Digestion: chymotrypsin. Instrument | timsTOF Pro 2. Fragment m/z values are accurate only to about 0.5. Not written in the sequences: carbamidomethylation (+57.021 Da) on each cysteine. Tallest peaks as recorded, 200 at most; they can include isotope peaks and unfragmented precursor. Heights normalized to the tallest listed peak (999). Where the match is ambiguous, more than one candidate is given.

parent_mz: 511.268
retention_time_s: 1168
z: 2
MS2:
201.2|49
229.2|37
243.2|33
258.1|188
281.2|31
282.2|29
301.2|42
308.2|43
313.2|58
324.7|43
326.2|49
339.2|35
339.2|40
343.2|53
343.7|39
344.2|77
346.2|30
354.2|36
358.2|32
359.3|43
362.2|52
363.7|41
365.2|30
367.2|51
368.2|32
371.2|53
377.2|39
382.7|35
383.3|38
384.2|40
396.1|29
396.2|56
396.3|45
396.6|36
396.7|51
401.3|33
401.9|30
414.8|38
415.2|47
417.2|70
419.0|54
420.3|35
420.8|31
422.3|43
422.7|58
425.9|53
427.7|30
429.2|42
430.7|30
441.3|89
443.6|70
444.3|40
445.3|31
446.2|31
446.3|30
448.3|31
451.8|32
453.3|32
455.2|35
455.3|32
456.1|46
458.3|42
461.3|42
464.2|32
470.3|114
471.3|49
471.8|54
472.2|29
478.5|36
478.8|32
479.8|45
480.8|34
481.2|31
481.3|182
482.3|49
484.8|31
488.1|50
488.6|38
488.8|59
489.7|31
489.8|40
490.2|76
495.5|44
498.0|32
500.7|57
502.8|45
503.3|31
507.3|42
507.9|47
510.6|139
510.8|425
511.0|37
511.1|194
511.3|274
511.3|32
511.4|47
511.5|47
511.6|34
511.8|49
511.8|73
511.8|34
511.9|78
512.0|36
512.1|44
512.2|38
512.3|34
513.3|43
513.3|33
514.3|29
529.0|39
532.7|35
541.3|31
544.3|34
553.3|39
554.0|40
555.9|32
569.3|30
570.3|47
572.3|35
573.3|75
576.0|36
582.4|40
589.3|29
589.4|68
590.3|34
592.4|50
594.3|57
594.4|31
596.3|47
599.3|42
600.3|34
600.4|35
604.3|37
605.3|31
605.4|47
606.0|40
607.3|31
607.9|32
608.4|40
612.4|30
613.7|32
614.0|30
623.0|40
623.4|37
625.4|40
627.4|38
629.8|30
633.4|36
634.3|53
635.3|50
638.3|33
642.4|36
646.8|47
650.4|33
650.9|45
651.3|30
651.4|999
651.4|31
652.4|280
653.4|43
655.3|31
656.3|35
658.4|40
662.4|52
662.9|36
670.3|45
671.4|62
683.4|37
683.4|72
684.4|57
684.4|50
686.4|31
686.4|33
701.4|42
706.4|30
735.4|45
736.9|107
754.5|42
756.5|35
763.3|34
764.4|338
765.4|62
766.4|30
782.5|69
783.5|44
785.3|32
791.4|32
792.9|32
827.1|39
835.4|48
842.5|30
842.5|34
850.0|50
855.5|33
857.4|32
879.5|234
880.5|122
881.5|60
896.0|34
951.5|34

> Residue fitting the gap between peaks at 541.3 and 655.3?
The peaks are 114.0 apart, matching asparagine (N) with residue mass 114.0.

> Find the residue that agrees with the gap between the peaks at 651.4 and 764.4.
They sit 113.0 apart, and that matches leucine or isoleucine (L/I) (residue mass 113.1).

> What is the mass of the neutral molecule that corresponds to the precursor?
The calculation (m/z − 1.00728) × 2 returns 1020.521 Da.

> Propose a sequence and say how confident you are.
{"AADLGLNKGY": "firm"}

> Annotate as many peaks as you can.
651.4	y6
764.4	y7
879.5	y8
258.1	b3
481.3	y4
880.5	y8 13C
594.3	y5
371.2	b4
367.2	y3
482.3	y4 13C
541.3	b6
655.3	b7

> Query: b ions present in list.
b3, b4, b6 and b7.

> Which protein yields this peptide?
Adenosine 5'-monophosphoramidase HINT1 (HINT1, P49773), residues 85 to 94.

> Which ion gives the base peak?
The signal at m/z 651.4 is annotated y6: the last 6 residues (GLNKGY), charge 1+.